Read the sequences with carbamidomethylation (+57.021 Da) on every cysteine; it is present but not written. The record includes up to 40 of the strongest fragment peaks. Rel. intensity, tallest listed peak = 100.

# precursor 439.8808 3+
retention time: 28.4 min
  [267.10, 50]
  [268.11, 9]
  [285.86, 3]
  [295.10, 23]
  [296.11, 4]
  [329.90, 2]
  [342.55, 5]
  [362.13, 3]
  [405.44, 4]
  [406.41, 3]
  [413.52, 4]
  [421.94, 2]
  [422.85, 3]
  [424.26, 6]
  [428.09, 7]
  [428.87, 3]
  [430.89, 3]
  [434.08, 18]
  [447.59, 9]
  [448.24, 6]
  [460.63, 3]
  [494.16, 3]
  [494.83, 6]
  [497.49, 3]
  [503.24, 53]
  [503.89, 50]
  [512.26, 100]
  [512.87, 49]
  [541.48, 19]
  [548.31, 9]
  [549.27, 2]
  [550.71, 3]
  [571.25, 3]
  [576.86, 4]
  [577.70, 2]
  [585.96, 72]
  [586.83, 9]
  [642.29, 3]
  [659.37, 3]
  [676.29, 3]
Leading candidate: FFEFAQTYHK (99%)
PTMs: none; Elemental formula: C65H84N14O16; Monoisotopic mass: 1316.6190 Da; Explained intensity: 52%; Cleavages seen: 6 of 9; Species: Eubacterium limosum
Marked peaks: y(4) 548.31, y(5) 676.29, y(8)++ 512.26, y(9)++ 585.96, b(2) 295.10, b(3) 424.26, b(4) 571.25, b(5) 642.29, a(2) 267.10, y(7)++ or y(3) 447.59, precursor-H2O+++ 434.08, y(4) M+1 549.27

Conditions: Derived from Eubacterium limosum. Sample conditions: strain: ATCC 8486; genome: CP019962.1; material: cells; treatment: gamma-butyrobetaine as growth substrate; dose: 50 mM; medium: defined anaerobic low salt medium. Proteolysis was carried out with trypsin. Recorded on Orbitrap Fusion. Expect fragment mass errors of up to 0.5 m/z.